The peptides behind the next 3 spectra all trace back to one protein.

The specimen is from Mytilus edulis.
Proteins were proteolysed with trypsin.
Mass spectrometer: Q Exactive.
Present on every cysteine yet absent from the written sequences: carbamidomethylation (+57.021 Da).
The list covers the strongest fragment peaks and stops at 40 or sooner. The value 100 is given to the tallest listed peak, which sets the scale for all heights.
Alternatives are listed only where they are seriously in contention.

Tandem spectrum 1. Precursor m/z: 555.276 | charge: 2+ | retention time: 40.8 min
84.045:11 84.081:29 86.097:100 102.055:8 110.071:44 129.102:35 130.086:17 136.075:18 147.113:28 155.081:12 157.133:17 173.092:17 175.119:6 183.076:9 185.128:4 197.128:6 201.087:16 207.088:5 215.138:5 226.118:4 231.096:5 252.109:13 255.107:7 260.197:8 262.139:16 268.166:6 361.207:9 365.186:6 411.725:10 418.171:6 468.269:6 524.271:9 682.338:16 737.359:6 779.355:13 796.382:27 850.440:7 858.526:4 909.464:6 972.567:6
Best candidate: EAINGTYVDK (near certain)
Assignments: 147.113 y1 | 262.139 y2 | 361.207 y3 | 524.271 y4 | 682.338 y6 | 796.382 y7 | 909.464 y8 | 201.087 b2 | 129.102 y1-H2O | 130.086 y1-NH3 | 779.355 y7-NH3 | 183.076 b2-H2O | 102.055 a1 | 173.092 a2 | 157.133 int AI-CO | 185.128 int AI | 84.045 immonium E-H2O | 84.081 immonium K-NH3 | 86.097 immonium L/I | 136.075 immonium Y

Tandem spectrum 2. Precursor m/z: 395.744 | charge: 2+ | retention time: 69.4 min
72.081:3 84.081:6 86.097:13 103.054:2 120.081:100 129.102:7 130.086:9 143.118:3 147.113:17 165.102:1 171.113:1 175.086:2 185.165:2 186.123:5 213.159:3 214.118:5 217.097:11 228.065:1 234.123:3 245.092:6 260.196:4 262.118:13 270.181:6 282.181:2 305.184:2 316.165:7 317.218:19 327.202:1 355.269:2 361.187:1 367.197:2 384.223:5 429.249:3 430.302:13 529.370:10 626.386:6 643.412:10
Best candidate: FNVIGIK (near certain)
Assignments: 147.113 y1 | 260.196 y2 | 317.218 y3 | 430.302 y4 | 529.370 y5 | 643.412 y6 | 262.118 b2 | 361.187 b3 | 129.102 y1-H2O | 130.086 y1-NH3 | 626.386 y6-NH3 | 245.092 b2-NH3 | 234.123 a2 | 143.118 int IG-CO | 171.113 int IG | 185.165 int VI-CO | 186.123 int NV-CO | 213.159 int VI | 214.118 int NV | 270.181 int VIG | 327.202 int NVI | 384.223 int NVIG | 72.081 immonium V | 84.081 immonium K-NH3 | 86.097 immonium L/I | 120.081 immonium F

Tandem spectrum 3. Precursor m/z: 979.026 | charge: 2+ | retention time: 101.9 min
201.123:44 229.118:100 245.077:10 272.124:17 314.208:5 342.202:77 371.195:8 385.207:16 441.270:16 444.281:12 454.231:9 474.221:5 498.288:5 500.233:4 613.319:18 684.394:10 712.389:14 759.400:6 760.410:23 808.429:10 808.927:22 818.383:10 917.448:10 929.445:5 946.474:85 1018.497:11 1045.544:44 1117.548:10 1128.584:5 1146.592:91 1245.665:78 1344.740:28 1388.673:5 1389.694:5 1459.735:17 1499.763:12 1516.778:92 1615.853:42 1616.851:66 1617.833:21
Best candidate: DLIVGDVVTVGECRPLSK (near certain)
Assignments: 444.281 y4 | 760.410 y6 | 946.474 y8 | 1045.544 y9 | 1146.592 y10 | 1245.665 y11 | 1344.740 y12 | 1516.778 y14 | 1615.853 y15 | 808.429 y15++ | 229.118 b2 | 342.202 b3 | 441.270 b4 | 498.288 b5 | 613.319 b6 | 712.389 b7 | 929.445 y8-NH3 | 1128.584 y10-H2O | 1499.763 y14-NH3 | 201.123 a2 | 314.208 a3 | 684.394 a7 | 272.124 int VGD | 371.195 int VGDV | 385.207 int IVGD | 1616.851 y15 iso1

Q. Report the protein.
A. Small ribosomal subunit protein uS17 (MEDL_13170, A0A8S3QVD1).

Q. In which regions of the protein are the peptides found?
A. EAINGTYVDK (44-53), DLIVGDVVTVGECRPLSK (114-131), FNVIGIK (135-141).

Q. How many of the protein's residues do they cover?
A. The covered part amounts to 35 of 202 residues (17%).